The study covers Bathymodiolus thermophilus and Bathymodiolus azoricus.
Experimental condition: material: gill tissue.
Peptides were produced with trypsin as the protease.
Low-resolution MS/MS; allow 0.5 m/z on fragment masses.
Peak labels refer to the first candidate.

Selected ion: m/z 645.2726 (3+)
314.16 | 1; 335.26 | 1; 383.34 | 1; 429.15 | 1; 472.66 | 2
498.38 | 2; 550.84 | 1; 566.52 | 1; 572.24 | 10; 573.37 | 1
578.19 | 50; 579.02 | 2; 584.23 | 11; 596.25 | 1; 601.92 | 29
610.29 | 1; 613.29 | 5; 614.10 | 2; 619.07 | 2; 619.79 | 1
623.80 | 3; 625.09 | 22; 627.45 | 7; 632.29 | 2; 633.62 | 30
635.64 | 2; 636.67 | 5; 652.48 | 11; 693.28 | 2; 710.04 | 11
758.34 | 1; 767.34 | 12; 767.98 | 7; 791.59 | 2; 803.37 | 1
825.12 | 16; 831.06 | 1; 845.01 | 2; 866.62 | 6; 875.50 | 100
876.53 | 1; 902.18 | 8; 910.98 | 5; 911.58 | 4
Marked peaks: 578.19 = y(5)+, 472.66 = y(8)++ +NHD, 601.92 = y(11)++ +GSN, 652.48 = y(12)++ +T, 710.04 = y(13)++ +D, 767.34 = y(14)++ +D, 825.12 = y(15)++ +D, 875.50 = y(16)++ +T, 584.23 = y(16)+++, 910.98 = y(17)++ +A, 613.29 = b(6)-H2O+, 902.18 = y(17)-H2O++ or y(17)-NH3++, 579.02 = y(5)+ isotope, 614.10 = b(6)-H2O+ isotope
Plausible peptides:
* LATDDDTGSNNHDNETSK, probability 99%
Modifications: none | Monoisotopic mass: 1932.7933 Da | Intensity explained: 68% | Observed mass: 1932.796 Da